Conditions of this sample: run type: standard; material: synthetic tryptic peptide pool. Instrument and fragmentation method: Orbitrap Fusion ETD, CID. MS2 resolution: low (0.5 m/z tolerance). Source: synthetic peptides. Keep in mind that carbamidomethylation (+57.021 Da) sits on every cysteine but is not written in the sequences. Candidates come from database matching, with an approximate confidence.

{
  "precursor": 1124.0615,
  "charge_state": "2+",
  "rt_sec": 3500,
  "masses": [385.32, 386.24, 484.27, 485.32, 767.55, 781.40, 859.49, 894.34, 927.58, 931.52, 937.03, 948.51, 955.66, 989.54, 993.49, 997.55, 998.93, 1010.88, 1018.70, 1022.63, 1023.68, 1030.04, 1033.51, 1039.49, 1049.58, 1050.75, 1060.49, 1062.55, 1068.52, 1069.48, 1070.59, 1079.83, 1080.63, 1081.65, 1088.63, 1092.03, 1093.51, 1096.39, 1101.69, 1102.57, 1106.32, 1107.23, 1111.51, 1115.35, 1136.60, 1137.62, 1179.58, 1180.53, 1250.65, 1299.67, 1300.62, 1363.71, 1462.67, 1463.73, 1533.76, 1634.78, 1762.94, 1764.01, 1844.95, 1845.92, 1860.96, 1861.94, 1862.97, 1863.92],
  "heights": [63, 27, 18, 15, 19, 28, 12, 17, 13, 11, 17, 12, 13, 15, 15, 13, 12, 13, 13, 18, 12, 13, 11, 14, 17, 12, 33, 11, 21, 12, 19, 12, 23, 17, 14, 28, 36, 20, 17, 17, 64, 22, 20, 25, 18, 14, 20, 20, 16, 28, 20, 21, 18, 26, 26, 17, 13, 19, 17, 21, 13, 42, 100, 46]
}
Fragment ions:
m/z 1093.51: b10-H2O
m/z 781.40: y6
m/z 1299.67: y10
m/z 1533.76: y12
m/z 1115.35: precursor-H2O++
m/z 1080.63: y18++
m/z 1300.62: y10 13C
m/z 1111.51: b10
m/z 767.55: b8-H2O or y12++
m/z 1136.60: y9
m/z 1022.63: y8
m/z 1462.67: y11
m/z 894.34: y7
m/z 1634.78: y13
m/z 1137.62: y9 13C
m/z 1860.96: y15
m/z 1023.68: y8 13C
m/z 948.51: b9
Peptide candidates:
1. SGLELLTAYYNQLCFLDAR	99%
Elemental formula: C101H155N25O31S | Error: +1.9 ppm | Precursor neutral mass: 2246.108 Da | Cleavage: one end was not made by the enzyme | Order not fixed by the main ion series: G2-E4, C14-R19